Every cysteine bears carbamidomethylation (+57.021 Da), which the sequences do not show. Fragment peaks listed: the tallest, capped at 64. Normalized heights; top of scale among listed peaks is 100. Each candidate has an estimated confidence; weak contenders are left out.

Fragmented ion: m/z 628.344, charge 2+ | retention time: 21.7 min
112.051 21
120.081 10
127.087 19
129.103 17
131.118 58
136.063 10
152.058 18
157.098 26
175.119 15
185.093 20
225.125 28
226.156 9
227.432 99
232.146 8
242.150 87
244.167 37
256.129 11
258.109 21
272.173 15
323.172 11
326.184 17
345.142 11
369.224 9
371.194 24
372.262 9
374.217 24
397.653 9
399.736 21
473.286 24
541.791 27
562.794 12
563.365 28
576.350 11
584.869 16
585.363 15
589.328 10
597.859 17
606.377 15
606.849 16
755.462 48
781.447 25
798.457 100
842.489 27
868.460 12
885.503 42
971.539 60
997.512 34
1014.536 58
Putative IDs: {"IQESPGK[Carbamyl]VAAGR": "fairly confident, 90%"}
Chemical formula: C52H90N18O18; Monoisotopic mass: 1254.6680 Da; Cleavages seen: 6 of 11; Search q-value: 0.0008; Protein: DNA replication licensing factor MCM2 (MCM2, P49736); Position in protein: 378-389
Ions assigned: 798.457 is y(8) | 242.150 is b(2) | 1014.536 is y(10) | 885.503 is y(9) | 997.512 is y(10)-NH3 | 225.125 is b(2)-NH3 | 157.098 is internal SP-CO | 781.447 is y(8)-NH3 | 371.194 is b(3) | 473.286 is y(5) | 374.217 is y(4) | 258.109 is internal QE | 399.736 is y(8)^2+ | 185.093 is internal SP | 326.184 is internal PGK[Carbamyl] | 175.119 is y(1) | 562.794 is y(11)-H2O^2+ | 868.460 is y(9)-NH3 | 345.142 is internal QES

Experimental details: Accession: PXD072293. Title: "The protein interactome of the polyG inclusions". The sample material stems from Homo sapiens. Experimental condition: strain: HEK293T; material: cells; genotype: nuclear polyG-EGFP overexpression; treatment: transfection with polyG-EGFP plasmid; time: 48 hours post transfection; extract: purified sarcosyl-insoluble inclusion fraction. Proteolysis: trypsin. Instrument: timsTOF Pro, HCD.